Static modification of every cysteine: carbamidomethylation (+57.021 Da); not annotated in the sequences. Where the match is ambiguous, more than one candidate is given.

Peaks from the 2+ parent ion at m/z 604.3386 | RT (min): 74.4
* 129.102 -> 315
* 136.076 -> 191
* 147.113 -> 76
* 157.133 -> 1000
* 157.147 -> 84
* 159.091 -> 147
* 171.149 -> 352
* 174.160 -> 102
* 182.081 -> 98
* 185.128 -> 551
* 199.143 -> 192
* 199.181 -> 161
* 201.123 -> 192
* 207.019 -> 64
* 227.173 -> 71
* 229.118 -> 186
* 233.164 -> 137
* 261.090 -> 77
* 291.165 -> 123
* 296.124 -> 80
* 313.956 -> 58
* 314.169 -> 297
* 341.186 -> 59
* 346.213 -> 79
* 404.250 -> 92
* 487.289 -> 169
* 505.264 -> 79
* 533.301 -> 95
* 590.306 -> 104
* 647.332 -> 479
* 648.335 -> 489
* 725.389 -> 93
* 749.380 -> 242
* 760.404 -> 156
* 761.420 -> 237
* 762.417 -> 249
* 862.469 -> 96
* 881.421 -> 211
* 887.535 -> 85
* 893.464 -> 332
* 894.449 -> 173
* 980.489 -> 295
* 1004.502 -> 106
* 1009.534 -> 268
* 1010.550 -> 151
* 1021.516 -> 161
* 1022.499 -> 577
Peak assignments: 147.113 = y1 +K, 487.289 = y4 +PDK, 749.380 = y6 +FD, 862.469 = y7 +I, 1009.534 = y8 +F, 505.264 = y8^2+, 199.143 = b2 +VV, 346.213 = b3 +F, 129.102 = y1-H2O, 171.149 = a2
Sequence: VVFIFDPDKK
Match probability: 99%
Next best: none close
Modifications: none; Calculated monoisotopic mass: 1206.6649 Da; Bond coverage: 5 of 9; Stretches of unproven order: F5-D6, P7-K9
Probably co-isolated: AIEMLGGELGSK/2 at m/z 602.81, with 185.128 = b2, 291.165 = y3, 314.169 = b3, 404.250 = y4, 647.332 = y7

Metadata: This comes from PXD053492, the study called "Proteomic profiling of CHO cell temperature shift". The sample material stems from Cricetulus griseus. Experimental condition: strain: CHO-K1 (monoclonal antibody producing); material: cells; medium: SFM-II; treatment: temperature shift to 31 °C. Proteins were cut into peptides with trypsin. Spectra were recorded on Orbitrap Eclipse using HCD fragmentation.